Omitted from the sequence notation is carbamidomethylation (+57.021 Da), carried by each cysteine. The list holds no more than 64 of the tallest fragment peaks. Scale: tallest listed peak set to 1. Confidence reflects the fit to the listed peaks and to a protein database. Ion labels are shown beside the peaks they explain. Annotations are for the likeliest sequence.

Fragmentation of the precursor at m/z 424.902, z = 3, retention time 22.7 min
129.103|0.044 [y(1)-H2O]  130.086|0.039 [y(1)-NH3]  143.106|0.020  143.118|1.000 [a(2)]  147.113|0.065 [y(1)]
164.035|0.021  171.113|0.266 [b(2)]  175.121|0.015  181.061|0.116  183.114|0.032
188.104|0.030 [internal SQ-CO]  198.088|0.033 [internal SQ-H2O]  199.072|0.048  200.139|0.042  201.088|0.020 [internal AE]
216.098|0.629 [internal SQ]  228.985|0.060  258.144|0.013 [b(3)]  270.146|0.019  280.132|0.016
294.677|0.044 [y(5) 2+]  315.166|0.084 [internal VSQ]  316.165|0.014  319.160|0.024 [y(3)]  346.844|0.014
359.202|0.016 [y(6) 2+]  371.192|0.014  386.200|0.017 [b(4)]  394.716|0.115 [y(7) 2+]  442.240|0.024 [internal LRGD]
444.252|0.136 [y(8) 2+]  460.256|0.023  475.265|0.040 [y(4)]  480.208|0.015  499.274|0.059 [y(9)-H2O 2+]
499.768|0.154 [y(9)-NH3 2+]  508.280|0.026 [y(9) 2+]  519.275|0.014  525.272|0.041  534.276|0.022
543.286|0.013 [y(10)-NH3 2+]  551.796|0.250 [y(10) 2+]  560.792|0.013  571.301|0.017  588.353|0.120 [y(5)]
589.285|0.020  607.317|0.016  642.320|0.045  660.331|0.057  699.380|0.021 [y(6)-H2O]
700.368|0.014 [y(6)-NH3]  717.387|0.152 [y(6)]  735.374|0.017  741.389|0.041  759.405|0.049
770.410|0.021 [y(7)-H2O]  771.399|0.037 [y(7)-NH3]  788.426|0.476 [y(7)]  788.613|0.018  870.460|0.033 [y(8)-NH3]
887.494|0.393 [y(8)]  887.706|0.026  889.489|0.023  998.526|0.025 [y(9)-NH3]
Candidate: AVSQVAELRGDK, 0.99
PTMs: none
Molecular formula: C53H93N17O19
Calculated monoisotopic mass: 1271.6834 Da
Explained intensity: 83%
Cleavages seen: 9 of 11
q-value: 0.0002

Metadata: Cleavage enzyme: trypsin. Precursors were fragmented using HCD; instrument: Orbitrap Exploris 480.